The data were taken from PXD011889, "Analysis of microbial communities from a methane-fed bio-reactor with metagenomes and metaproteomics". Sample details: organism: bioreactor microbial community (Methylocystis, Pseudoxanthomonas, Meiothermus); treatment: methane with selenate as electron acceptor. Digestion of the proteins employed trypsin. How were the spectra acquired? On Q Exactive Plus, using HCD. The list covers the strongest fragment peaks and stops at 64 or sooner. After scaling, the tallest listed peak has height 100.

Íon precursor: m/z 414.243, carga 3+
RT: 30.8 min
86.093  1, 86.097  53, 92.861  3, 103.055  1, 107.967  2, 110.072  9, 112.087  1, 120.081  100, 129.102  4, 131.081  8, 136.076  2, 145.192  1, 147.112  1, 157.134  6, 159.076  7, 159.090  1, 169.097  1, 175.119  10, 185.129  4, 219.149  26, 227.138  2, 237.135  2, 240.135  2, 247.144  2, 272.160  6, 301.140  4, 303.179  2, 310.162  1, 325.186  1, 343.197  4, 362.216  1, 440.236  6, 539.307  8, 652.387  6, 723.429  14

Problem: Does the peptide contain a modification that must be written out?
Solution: No, none.

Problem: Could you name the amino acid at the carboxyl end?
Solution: Arginine, R.

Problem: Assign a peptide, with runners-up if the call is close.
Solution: FVSAIALVHQR - 0.99

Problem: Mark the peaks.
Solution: imm(L/I) = 86.097, imm(H) = 110.072, imm(R-NH3) = 112.087, imm(F) = 120.081, int SA-CO = 131.081, int AI-CO = 157.134, int SA = 159.076, y1+ = 175.119, int AI = 185.129, a2+ = 219.149, int VH = 237.135, b2+ = 247.144, int SAI = 272.160, y2+ = 303.179, int SAIA = 343.197, y6++ = 362.216, y3+ = 440.236, y4+ = 539.307, y5+ = 652.387, y6+ = 723.429

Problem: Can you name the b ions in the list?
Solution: b2.